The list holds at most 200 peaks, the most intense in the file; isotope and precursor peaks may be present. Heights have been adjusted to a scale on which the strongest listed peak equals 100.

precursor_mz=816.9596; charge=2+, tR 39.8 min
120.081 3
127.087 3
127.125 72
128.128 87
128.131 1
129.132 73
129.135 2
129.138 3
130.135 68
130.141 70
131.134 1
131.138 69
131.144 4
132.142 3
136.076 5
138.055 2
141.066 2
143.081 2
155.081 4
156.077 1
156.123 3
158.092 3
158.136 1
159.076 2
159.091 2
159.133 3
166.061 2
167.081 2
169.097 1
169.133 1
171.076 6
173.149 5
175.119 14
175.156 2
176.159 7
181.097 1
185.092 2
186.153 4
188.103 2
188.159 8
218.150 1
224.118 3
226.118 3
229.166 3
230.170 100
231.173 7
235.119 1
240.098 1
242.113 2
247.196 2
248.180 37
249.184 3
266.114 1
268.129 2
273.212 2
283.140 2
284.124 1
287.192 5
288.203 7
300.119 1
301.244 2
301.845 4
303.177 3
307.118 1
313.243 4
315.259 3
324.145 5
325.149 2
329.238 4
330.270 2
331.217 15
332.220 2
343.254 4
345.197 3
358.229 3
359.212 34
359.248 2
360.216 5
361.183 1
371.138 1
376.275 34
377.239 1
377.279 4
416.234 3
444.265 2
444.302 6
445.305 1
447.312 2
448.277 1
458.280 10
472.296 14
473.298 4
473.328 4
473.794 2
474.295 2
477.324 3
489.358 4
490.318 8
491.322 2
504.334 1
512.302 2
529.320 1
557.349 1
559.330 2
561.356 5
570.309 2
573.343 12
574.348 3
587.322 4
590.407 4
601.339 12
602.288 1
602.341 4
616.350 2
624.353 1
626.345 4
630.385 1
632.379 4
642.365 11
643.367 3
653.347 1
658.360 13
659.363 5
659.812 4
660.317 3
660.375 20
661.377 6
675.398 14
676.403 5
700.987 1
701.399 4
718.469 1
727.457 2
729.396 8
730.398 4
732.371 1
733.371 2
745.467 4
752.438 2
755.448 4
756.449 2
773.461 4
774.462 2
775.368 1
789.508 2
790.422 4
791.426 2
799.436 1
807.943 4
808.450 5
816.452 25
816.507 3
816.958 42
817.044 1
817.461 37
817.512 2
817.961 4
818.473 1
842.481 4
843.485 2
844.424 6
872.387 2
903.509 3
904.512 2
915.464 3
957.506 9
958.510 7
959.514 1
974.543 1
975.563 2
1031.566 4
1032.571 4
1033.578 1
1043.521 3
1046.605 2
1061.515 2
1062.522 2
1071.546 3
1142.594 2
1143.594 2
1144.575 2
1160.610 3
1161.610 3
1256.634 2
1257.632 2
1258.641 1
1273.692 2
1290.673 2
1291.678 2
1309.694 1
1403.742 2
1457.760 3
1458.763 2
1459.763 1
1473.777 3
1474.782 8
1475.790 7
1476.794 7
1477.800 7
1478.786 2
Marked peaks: 376.275 is y1 | 490.318 is y2 | 561.356 is y3 | 675.398 is y4 | 790.422 is y5 | 903.509 is y6 | 974.543 is y7 | 1031.566 is y8 | 1160.610 is y9 | 1273.692 is y10 | 359.212 is b1 | 472.296 is b2 | 601.339 is b3 | 658.360 is b4 | 729.396 is b5 | 842.481 is b6 | 957.506 is b7 | 1071.546 is b8 | 1142.594 is b9 | 1256.634 is b10 | 359.248 is y1-NH3 | 331.217 is a1 | 444.302 is a2 | 573.343 is a3 | 701.399 is a5 | 807.943 is precursor-NH3 2+ | 816.452 is precursor 2+ | 230.170 is intact tag | 127.125 is tag reporter | 128.128 is tag reporter | 128.131 is tag reporter | 129.132 is tag reporter | 129.135 is tag reporter | 129.138 is tag reporter | 130.135 is tag reporter | 130.141 is tag reporter | 131.134 is tag reporter | 131.138 is tag reporter | 131.144 is tag reporter | 132.142 is tag reporter M+1 | 231.173 is intact tag M+1 | 332.220 is a1 M+1 | 360.216 is b1 M+1 | 377.279 is y1 M+1 | 445.305 is a2 M+1 | 473.298 is b2 M+1 | 491.322 is y2 M+1 | 574.348 is a3 M+1 | 602.341 is b3 M+1 | 659.363 is b4 M+1 | 676.403 is y4 M+1 | 730.398 is b5 M+1 | 791.426 is y5 M+1 | 808.450 is precursor-NH3 2+ M+1 | 816.958 is precursor 2+ M+1 | 817.461 is precursor 2+ M+2 | 817.961 is precursor 2+ M+3 | 843.485 is b6 M+1 | 904.512 is y6 M+1 | 958.510 is b7 M+1 | 959.514 is b7 M+2 | 1032.571 is y8 M+1 | 1033.578 is y8 M+2 | 1143.594 is b9 M+1 | 1161.610 is y9 M+1 | 1257.632 is b10 M+1 | 1258.641 is b10 M+2
Candidate peptides:
  (tmt)-ELEGALDNANK(tmt) via the M+1 peak - very strong, 99%
Mods: a TMT 6/10/11-plex tag on the N-terminus and a TMT 6/10/11-plex tag on K11
Elemental formula: C64[13C]8H120N16[15N]2O24
Bonds covered: 10 of 10
Protein: Paramyosin (A0A286QYA2)
Position in protein: 547-557
Residues whose order the peaks leave open: none

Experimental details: Origin (species): Haliotis discus hannai. The digesting enzyme was trypsin. Instrument = LTQ FT; fragmentation = HCD.